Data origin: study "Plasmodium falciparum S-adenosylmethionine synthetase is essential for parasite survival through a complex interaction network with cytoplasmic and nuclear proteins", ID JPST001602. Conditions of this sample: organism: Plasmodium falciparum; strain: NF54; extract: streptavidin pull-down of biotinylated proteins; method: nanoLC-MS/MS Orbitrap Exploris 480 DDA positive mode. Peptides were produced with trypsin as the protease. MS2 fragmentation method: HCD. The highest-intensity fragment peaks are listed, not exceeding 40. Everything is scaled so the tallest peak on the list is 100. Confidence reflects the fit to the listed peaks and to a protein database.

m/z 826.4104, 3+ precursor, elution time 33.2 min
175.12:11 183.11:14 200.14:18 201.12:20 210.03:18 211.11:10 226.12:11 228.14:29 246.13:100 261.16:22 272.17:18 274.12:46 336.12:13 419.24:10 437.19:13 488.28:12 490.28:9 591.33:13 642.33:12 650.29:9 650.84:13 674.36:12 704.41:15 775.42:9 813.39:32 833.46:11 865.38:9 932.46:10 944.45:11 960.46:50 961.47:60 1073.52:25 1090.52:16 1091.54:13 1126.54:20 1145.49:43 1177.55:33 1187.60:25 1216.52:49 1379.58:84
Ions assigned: 261.16 y2 | 488.28 y4 | 674.36 y5 | 775.42 y6 | 961.47 y8 | 1090.52 y9 | 1177.55 y10 | 642.33 b5 | 813.39 b7 | 960.46 b8 | 1073.52 b9 | 1187.60 b10 | 650.84 b11++ | 944.45 y8-NH3 | 932.46 a8
Assignment: ERLENNGFINLSEGETWNLNK
Conf.: 99%
Mods: none
Formula: C107H165N31O37
Error: +4.5 ppm
Explained intensity: 36%
Cleavages seen: 12 of 20
Residues the ladder does not order: E1-N5, N6-G7, G14-E15, N18-L19, N20-K21